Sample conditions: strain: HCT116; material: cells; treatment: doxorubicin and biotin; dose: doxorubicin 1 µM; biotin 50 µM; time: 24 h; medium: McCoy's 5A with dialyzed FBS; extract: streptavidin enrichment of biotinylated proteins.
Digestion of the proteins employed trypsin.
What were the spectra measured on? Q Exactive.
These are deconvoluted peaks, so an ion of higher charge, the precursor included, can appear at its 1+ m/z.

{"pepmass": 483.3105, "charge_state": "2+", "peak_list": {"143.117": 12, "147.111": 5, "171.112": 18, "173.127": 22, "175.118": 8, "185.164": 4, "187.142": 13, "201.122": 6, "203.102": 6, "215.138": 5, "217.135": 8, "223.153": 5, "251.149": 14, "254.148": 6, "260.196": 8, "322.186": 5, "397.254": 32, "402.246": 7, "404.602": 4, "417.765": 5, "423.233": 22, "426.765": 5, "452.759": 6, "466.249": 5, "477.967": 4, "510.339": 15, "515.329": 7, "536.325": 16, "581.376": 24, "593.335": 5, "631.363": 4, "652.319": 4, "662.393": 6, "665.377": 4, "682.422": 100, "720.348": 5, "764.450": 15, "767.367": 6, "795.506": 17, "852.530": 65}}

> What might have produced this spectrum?
- LGITALHIK	very strong

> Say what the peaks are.
143.12 is a2, 147.11 is y1, 171.11 is b2, 187.14 is internal IT-28, 215.14 is internal IT, 223.15 is internal LH-28, 251.15 is internal LH, 260.20 is y2, 322.19 is internal ALH, 397.25 is y3, 417.77 is y8-18^2+, 423.23 is internal TALH, 426.77 is y8^2+, 510.34 is y4, 581.38 is y5, 682.42 is y6, 795.51 is y7, 852.53 is y8

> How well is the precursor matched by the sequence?
Error in ppm: -0.5 (calculated m/z 483.3108).

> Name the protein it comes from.
Small ribosomal subunit protein uS11 (RPS14, P62263), residues 88 to 96.

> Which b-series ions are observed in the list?
b2.